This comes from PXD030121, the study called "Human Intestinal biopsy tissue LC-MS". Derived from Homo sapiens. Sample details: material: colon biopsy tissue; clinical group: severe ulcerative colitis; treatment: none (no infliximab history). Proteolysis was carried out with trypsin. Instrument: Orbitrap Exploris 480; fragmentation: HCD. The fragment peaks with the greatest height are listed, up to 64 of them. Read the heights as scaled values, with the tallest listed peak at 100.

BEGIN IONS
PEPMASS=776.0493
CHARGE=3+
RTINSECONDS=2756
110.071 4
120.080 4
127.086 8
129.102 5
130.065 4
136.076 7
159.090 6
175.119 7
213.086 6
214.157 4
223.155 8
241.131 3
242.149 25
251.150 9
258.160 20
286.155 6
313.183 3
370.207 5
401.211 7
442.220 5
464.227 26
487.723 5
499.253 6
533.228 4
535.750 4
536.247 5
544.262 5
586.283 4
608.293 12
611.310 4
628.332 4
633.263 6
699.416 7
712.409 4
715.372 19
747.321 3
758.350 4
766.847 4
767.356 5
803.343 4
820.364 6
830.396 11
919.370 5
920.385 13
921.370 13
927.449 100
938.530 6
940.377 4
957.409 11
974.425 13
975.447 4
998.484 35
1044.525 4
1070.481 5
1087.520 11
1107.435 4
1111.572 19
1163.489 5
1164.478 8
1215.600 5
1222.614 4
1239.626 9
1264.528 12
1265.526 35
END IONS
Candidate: IQQESGC(cam)K(carb)IQIAPDSGGLPER
Certainty: 90%
Elemental formula: C96H160N30O35S
Theoretical neutral mass: 2325.1383 Da
Precursor error: -5.3 ppm
Matched intensity: 61%
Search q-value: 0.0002
Protein match: Far upstream element-binding protein 1 (FUBP1, Q96AE4)
Position in protein: 126-146
Order not shown by the fragments: I1-Q2, G6-C7, G16-L18, P19-E20
What each peak is:
| m/z | ion |
|---|---|
| 175.119 | y1 |
| 401.211 | y3 |
| 628.332 | y6 |
| 715.372 | y7 |
| 830.396 | y8 |
| 927.449 | y9 |
| 464.227 | y9^2+ |
| 998.484 | y10 |
| 1111.572 | y11 |
| 1239.626 | y12 |
| 242.149 | b2 |
| 370.207 | b3 |
| 499.253 | b4 |
| 586.283 | b5 |
| 803.343 | b7 |
| 974.425 | b8 |
| 487.723 | b8^2+ |
| 1087.520 | b9 |
| 544.262 | b9^2+ |
| 1215.600 | b10 |
| 608.293 | b10^2+ |
| 286.155 | y2-H2O |
| 611.310 | y6-NH3 |
| 1222.614 | y12-NH3 |
| 957.409 | b8-NH3 |
| 1070.481 | b9-NH3 |
| 535.750 | b9-NH3^2+ |
| 214.157 | a2 |
| 213.086 | internal PD |
| 313.183 | internal QIA |
| 536.247 | b9-NH3^2+ iso1 |